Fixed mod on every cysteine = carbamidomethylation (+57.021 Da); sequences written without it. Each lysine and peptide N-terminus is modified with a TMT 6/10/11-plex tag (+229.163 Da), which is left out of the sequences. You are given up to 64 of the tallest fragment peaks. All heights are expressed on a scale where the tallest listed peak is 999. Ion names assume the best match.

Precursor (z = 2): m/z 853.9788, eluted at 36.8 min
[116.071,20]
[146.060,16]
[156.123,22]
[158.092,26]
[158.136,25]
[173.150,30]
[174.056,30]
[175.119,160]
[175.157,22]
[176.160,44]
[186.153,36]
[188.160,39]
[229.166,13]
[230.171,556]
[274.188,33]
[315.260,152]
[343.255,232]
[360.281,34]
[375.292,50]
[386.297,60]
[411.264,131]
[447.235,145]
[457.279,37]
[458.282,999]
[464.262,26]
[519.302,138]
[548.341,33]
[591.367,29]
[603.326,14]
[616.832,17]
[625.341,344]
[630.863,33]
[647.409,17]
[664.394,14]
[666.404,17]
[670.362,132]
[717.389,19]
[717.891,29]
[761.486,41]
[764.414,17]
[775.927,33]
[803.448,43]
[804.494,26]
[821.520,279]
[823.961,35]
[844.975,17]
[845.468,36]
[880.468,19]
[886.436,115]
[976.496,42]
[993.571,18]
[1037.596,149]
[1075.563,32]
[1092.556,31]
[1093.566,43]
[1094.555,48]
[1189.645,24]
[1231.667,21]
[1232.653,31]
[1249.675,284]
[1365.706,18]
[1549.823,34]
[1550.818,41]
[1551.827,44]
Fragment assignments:
175.119: y1+ +R
274.188: y2+ +V
464.262: y3+ +W[Trp->Kynurenin]
821.520: y4+ +K
1037.596: y6+ +TD
519.302: y6++
1249.675: y8+ +PD
625.341: y8++
343.255: b1+ +L
458.282: b2+ +D
670.362: b4+ +PD
886.436: b6+ +TD
717.389: b8++ +KW[Trp->Kynurenin]
158.092: y1-NH3+
447.235: y3-NH3+
804.494: y4-NH3+
1231.667: y8-H2O+
1232.653: y8-NH3+
616.832: y8-NH3++
315.260: a1+
844.975: parent-H2O++
845.468: parent-NH3++
548.341: internal KW[Trp->Kynurenin]
647.409: internal KW[Trp->Kynurenin]V
764.414: internal TDKW[Trp->Kynurenin]
976.496: internal PDTDKW[Trp->Kynurenin]
230.171: whole tag
717.891: b8++ iso1
Sequence: LDPDTDKW[Trp->Kynurenin]VR - fairly confident
Calculated mass: 1705.9405 Da; Intensity explained: 77%; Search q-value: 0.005; Stretches of unproven order: P3-D4, T5-D6

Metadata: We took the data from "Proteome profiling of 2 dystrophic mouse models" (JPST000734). organism=Mus musculus. The sample: strain: C57BL/6 background; material: tibialis anterior muscle; health: mixed: healthy and Duchenne muscular dystrophy models; multiplexed genotypes: wild type, mdx, mdx52 (3 mice each); fraction: IEF fraction 40. The protein sample was treated with trypsin for digestion. Fragmentation: HCD; instrument: Q Exactive.